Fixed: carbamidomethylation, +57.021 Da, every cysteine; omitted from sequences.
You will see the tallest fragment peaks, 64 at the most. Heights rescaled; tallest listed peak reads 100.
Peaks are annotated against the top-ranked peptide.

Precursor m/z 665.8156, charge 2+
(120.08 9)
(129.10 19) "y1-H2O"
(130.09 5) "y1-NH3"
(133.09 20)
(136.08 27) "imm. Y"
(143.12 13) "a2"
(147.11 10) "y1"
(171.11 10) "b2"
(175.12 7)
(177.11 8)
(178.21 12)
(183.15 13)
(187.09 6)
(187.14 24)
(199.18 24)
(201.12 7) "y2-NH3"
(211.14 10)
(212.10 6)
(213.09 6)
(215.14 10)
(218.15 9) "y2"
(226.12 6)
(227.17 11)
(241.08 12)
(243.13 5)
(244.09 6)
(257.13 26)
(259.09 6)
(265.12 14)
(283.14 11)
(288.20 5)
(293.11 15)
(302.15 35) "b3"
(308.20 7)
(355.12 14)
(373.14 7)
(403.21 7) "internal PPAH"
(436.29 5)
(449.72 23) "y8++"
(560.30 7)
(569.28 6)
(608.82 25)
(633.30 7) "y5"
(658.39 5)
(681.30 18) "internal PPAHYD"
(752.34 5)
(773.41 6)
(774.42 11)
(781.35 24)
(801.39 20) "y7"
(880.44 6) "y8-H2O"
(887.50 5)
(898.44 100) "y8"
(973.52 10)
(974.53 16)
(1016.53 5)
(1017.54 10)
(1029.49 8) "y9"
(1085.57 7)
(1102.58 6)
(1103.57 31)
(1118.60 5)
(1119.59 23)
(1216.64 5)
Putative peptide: GLMMPPAHYDAK (confident)
Modified residues: none; Elemental formula: C59H91N15O16S2; Calculated mass: 1329.6210 Da; Mass error: -3.2 ppm; Cleavages seen: 7 of 11; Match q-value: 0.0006; From protein: Annexin A6 (ANXA6, P08133); Species: Homo sapiens; Neutral mass: 1329.617 Da; Order taken from the database: G1-L2, P6-A7, H8-D10

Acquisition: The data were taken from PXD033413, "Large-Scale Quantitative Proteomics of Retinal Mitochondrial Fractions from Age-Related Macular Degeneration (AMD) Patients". Sample organism: Homo sapiens. Experimental condition: material: retinal pigment epithelium, organelle-enriched fraction; clinical group: no AMD (Minnesota Grading System stage 1). Peptides were produced with trypsin as the protease. Data were collected on Orbitrap Fusion Lumos.